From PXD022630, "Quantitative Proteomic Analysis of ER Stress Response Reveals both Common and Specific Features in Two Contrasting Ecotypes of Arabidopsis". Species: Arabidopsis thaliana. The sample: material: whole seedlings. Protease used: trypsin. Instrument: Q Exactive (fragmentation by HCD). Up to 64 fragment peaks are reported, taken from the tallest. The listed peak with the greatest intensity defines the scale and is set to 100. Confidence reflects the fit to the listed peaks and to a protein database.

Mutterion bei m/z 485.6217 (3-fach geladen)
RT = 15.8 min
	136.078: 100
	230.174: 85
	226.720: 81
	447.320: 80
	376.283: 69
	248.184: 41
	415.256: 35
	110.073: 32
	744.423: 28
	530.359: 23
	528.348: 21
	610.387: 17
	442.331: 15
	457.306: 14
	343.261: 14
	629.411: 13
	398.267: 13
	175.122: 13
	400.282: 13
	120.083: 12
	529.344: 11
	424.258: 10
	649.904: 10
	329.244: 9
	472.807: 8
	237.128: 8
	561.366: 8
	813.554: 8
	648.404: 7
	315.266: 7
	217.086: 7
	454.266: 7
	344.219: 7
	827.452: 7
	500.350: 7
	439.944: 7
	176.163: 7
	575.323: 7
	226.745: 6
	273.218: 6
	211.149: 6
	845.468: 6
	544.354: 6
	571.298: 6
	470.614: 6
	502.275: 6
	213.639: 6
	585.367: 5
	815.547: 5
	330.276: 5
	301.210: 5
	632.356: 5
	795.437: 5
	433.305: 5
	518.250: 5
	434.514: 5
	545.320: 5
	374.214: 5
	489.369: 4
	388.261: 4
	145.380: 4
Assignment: [+229.1629]-NALTDTYAK[+229.1629]
Confidence: confident
Competing matches: none
Modified residues: a TMT 6/10/11-plex tag on the N-terminus and a TMT 6/10/11-plex tag on K9
Intensity explained: 47%
Backbone bonds with an ion: 7 of 8
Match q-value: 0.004
Order taken from the database: T4-D5
Annotation:
- 136.078: imm. Y
- 230.174: cleaved tag
- 344.219: b1
- 376.283: y1
- 415.256: b2
- 447.320: y2
- 500.350: a3
- 528.348: b3
- 529.344: b3 13C
- 610.387: y3
- 744.423: b5
- 845.468: b6